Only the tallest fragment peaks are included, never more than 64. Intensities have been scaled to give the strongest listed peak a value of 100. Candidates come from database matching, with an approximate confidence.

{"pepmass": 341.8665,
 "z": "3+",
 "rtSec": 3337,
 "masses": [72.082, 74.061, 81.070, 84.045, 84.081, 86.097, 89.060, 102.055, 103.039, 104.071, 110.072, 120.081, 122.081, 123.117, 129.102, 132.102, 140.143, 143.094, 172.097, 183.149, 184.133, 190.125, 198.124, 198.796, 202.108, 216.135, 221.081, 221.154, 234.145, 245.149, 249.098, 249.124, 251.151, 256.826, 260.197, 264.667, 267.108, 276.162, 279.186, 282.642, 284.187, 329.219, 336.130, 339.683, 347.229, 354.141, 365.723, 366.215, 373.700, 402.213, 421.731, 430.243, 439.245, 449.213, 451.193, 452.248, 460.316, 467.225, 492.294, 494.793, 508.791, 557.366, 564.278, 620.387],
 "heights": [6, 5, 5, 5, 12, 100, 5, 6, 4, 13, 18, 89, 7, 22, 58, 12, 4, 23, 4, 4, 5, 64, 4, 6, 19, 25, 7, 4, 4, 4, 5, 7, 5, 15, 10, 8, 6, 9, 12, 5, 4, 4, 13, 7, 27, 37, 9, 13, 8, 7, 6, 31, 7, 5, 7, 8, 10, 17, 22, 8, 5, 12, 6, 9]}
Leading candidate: SEHLPLSKL, 99%
Mods: none
Elemental formula: C46H78N12O14
Calculated mass: 1022.5760 Da
Mass error: +1.6 ppm
Matched intensity: 34%
Bonds covered: 6 of 8
Taxon: Homo sapiens
Precursor neutral mass: 1022.578 Da
Ions assigned:
E-H2O immonium: 84.045
K-NH3 immonium: 84.081
L/I immonium: 86.097
E immonium: 102.055
H immonium: 110.072
y1: 132.102
y2: 260.197
y5^2: 279.186
b5^2: 282.642
y3-H2O: 329.219
b3-H2O: 336.130
y3: 347.229
b3: 354.141
b4-H2O: 449.213
y4: 460.316
b4: 467.225
y5: 557.366
b5: 564.278

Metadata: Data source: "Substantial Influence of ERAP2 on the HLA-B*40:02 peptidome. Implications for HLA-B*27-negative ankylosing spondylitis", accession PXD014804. The sample material stems from Homo sapiens. Conditions of this sample: strain: HMy2.C1R transfected with HLA-B*40:02; material: B lymphoblastoid cells; extract: HLA class I-bound peptides (W6/32 immunoaffinity, acid elution). Was there a digestion step? No, the peptides were measured without protease treatment. The instrument in this experiment was Q Exactive; ions were fragmented by HCD.